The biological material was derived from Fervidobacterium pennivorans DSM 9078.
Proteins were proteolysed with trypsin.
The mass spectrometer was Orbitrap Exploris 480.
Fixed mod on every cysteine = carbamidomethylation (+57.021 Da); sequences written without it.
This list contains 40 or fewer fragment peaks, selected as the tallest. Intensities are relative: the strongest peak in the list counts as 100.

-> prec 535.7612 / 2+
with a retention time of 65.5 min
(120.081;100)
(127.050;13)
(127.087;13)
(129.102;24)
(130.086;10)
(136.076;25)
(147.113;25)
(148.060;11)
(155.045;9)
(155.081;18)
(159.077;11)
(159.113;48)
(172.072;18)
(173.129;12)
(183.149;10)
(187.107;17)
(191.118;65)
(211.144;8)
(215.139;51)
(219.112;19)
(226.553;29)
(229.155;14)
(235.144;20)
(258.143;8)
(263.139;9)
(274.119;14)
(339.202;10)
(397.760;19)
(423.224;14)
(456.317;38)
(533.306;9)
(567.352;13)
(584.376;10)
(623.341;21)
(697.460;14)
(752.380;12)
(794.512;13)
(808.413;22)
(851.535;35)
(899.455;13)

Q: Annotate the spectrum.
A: 147.113 is y1, 423.224 is y3, 623.341 is y5, 752.380 is y6, 899.455 is y7, 172.072 is b2, 129.102 is y1-H2O, 130.086 is y1-NH3, 258.143 is y2-H2O, 155.045 is b2-NH3, 120.081 is immonium F

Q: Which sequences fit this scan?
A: {"GNFESIFEK": "99%"}
Further peaks fit a co-eluting peptide: AFGPIQPLVK (2+), giving 219.112 is b2, 456.317 is y4, 584.376 is y5, 697.460 is y6, 794.512 is y7, 851.535 is y8